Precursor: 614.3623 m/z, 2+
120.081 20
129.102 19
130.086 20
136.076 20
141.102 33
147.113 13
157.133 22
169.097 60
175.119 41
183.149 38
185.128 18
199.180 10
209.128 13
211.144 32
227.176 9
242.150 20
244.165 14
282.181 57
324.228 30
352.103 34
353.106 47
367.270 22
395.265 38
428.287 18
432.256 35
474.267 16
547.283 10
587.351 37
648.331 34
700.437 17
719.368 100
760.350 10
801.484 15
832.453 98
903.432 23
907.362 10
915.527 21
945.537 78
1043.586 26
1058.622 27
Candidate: LAGANTIIAIDR, 90%
PTMs: none; Intensity explained: 19%; Measured neutral mass: 1226.710 Da; Order not shown by the fragments: L1-A2, A9-D11
Matched peaks: [(175.119, "y1"), (474.267, "y4"), (587.351, "y5"), (700.437, "y6"), (801.484, "y7"), (915.527, "y8"), (1043.586, "y10"), (185.128, "b2"), (242.150, "b3"), (157.133, "a2")]
Another precursor seems to contribute: APILIATDVASR (2+, m/z 613.86): b2 169.097, b3 282.181, b4 395.265, y4 432.256, y5 547.283, y6 648.331, y7 719.368, y8 832.453, y9 945.537, y10 1058.622

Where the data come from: The peptides come from proteins digested with trypsin. The fragmentation method was HCD, and the measurements were made on Q Exactive HF.